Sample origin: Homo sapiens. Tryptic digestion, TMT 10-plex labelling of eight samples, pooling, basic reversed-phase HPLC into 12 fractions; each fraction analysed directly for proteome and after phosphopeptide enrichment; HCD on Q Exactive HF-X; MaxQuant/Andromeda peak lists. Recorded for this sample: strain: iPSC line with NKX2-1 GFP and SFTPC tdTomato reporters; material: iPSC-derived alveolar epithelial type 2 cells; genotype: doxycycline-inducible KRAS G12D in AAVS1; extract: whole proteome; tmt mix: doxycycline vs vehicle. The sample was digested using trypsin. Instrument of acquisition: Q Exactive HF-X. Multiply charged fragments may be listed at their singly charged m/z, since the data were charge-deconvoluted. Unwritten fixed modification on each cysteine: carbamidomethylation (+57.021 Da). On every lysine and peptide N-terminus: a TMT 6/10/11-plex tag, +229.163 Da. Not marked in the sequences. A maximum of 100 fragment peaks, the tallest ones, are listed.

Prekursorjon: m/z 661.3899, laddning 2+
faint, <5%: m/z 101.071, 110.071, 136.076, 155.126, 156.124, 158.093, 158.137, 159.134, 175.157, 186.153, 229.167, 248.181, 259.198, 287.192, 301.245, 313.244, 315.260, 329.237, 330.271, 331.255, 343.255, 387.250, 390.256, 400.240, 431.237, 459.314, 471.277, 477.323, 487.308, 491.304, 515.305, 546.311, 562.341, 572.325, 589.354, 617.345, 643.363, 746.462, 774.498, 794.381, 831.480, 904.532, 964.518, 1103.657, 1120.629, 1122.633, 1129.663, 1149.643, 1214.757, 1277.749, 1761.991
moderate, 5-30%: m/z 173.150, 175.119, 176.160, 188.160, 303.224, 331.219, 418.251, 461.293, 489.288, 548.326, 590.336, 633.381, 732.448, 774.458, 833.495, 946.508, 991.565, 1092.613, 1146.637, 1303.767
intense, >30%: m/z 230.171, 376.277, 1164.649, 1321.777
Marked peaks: 230.171 -> whole tag, 303.224 -> a1, 331.219 -> b1, 376.277 -> y1, 390.256 -> a2, 400.240 -> b2-H2O, 418.251 -> b2, 461.293 -> a3, 471.277 -> b3-H2O, 489.288 -> b3, 491.304 -> y2, 548.326 -> y3, 562.341 -> a4, 572.325 -> b4-H2O, 590.336 -> b4, 643.363 -> b5-H2O, 732.448 -> y5, 746.462 -> a6, 774.458 -> b6, 831.480 -> b7, 833.495 -> y6, 904.532 -> y7, 946.508 -> b8, 991.565 -> y8, 1321.777 -> parent
Plausible peptides: {"TSATALGDK": "very high"}
Molecular formula: C51[13C]8H102N12[15N]2O19
Matched intensity: 69%
Bonds covered: 7 of 8
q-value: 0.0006
Species: Homo sapiens